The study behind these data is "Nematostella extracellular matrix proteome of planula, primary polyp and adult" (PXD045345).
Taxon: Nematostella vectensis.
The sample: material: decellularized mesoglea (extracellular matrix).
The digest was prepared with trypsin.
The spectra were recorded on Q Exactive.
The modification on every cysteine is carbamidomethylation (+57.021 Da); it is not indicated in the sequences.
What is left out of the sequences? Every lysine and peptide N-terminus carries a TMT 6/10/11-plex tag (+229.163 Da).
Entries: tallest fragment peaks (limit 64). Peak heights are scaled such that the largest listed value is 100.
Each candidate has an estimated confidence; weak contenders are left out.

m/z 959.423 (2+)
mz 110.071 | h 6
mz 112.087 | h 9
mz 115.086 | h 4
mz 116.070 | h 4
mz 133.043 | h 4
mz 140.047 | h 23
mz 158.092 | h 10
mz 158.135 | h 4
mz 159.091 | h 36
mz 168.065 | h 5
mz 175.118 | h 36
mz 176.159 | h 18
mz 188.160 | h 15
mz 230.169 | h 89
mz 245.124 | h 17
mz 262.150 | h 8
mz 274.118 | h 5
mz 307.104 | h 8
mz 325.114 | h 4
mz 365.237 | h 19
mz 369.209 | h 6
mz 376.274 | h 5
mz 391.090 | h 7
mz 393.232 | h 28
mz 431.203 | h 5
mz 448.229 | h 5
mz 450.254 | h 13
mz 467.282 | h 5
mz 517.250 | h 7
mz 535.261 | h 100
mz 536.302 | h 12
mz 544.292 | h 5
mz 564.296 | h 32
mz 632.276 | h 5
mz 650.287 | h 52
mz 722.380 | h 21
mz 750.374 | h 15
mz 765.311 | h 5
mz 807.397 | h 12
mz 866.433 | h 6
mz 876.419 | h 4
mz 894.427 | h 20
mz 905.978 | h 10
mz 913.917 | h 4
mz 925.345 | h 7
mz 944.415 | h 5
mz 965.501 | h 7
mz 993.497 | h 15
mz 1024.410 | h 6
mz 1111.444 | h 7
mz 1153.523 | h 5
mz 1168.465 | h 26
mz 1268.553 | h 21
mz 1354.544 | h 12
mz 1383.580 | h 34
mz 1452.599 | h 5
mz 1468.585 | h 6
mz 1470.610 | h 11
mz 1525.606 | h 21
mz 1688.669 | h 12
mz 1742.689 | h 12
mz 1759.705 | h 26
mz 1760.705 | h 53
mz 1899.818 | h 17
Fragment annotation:
- 112.087: immonium R-NH3
- 133.043: immonium C(cam)
- 158.092: y1-NH3
- 159.091: immonium W
- 175.118: y1
- 230.169: cleaved tag
- 245.124: y2-NH3
- 262.150: y2
- 274.118: internal SW
- 365.237: a1
- 391.090: internal CDD
- 393.232: b1
- 431.203: y3-NH3
- 448.229: y3
- 450.254: b2
- 517.250: y4-H2O
- 535.261: y4
- 536.302: a3
- 564.296: b3
- 632.276: y5-H2O
- 650.287: y5
- 722.380: a4
- 750.374: b4
- 765.311: y6
- 807.397: b5
- 866.433: a6
- 876.419: b6-H2O
- 894.427: b6
- 925.345: y7
- 965.501: a7
- 993.497: b7
- 1024.410: y8
- 1111.444: y9
- 1153.523: b8
- 1168.465: y10
- 1268.553: b9
- 1354.544: y11
- 1383.580: b10
- 1452.599: b11-H2O
- 1468.585: y12
- 1470.610: b11
- 1525.606: y13
Interpretation: YGNWGSVCDDSWSR
Certainty: 99%
PTMs: only the fixed ones
Chemical formula: C80[13C]4H117N22[15N]O27S
Matched intensity: 75%
Cleavages seen: 13 of 13
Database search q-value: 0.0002
Species: Nematostella vectensis
Neutral mass: 1916.831 Da